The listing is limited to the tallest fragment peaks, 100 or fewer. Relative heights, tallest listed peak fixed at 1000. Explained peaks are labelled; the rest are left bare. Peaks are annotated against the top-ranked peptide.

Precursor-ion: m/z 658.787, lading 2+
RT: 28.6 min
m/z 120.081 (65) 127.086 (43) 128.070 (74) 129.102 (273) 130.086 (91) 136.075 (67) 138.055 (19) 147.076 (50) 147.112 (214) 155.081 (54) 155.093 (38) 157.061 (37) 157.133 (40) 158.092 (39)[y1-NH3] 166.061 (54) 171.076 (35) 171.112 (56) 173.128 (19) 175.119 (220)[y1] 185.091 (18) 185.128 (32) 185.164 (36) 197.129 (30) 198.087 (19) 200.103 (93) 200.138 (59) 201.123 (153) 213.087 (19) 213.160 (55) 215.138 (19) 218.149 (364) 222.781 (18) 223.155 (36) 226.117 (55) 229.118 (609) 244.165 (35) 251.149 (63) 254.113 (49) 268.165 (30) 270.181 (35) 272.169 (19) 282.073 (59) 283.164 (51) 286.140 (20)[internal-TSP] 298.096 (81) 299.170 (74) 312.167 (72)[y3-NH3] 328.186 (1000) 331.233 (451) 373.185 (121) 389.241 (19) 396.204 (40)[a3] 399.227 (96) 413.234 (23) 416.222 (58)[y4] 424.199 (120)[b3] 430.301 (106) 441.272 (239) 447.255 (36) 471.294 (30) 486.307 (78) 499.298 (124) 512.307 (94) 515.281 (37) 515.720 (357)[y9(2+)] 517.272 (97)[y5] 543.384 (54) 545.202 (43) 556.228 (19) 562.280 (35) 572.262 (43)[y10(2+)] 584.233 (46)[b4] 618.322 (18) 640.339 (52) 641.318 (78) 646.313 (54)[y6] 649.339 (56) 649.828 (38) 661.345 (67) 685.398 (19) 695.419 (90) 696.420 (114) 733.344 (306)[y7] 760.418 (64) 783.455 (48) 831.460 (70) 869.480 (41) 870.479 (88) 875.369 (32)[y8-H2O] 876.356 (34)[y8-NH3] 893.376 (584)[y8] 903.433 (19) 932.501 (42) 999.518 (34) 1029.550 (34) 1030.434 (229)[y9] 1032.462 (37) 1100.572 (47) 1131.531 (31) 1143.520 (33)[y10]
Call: [Acetyl]-MIHC[Carbamidomethyl]SETSPGR
Match confidence: secure, 99%
Next best: n/a
Monoisotopic mass: 1315.5649 Da
Bond coverage: 8 of 10
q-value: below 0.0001

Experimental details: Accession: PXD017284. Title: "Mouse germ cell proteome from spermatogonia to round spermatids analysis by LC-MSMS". Sampled organism(s): Mus musculus. The sample: material: male germ cells; time: round spermatids; fraction: fraction 1. Protease for the digest: trypsin. Spectra were acquired by HCD fragmentation; the instrument was Q Exactive HF.